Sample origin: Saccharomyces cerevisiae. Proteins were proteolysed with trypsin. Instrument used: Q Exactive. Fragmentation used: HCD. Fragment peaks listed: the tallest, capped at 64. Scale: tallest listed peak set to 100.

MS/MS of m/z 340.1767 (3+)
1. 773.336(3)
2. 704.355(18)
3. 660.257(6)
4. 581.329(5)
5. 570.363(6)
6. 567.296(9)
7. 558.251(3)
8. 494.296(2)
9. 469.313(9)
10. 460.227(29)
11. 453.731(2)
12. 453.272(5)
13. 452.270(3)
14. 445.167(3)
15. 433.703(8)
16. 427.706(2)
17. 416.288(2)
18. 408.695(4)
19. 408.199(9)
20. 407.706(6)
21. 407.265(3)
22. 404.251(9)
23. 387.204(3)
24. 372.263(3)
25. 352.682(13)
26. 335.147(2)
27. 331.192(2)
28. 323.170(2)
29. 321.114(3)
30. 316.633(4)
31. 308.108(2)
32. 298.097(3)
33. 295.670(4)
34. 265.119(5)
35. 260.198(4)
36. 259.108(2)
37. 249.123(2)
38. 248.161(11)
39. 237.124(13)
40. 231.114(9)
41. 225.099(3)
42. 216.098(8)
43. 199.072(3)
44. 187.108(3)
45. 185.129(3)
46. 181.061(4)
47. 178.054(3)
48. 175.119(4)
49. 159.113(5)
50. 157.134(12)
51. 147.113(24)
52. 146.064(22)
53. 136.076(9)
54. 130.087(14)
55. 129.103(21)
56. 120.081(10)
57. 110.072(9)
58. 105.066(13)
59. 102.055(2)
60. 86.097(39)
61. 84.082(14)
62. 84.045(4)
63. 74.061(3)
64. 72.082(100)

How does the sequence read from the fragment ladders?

The precursor at m/z 340.1767 with charge 3+ has a neutral mass of 1017.508 Da.

With water plus a proton (19.018) as the starting point, the y ladder from the C-terminus reads:
y1 147.113: +128.095 = K
y2 260.198: +113.085 = L/I
y3 407.265: +147.067 = F
y4 567.296: +160.031 = C(+57.02)
y5 704.355: +137.059 = H
Interval from the last y ion to the full peptide (MH+): 314.16 = a gap (could be K + W, in either order)

These singly charged ions give only part of the sequence: [314.16 Da]HC[+57.0215]FLK. Any L could be I.

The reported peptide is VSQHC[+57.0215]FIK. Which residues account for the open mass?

314.16: VSQ, 314.159 by calculation
Calculated mass 1017.507 Da; observed 1017.508 Da.

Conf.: confident
Marked peaks:
- immonium V, 72.082
- y1++, 74.061
- immonium Q-NH3, 84.045
- immonium K-NH3, 84.082
- immonium L/I, 86.097
- immonium H, 110.072
- immonium F, 120.081
- y1-H2O+, 129.103
- y1-NH3+, 130.087
- y1+, 147.113
- a2+, 159.113
- b2+, 187.108
- internal SQ, 216.098
- y2+, 260.198
- internal HC[+57.0215], 298.097
- internal C[+57.0215]F, 308.108
- y5++, 352.682
- y3+, 407.265
- y6-NH3++, 408.199
- b7-H2O++, 427.706
- internal HC[+57.0215]F, 445.167
- y7++, 460.227
- internal HC[+57.0215]FI, 558.251
- y4+, 567.296
- y5+, 704.355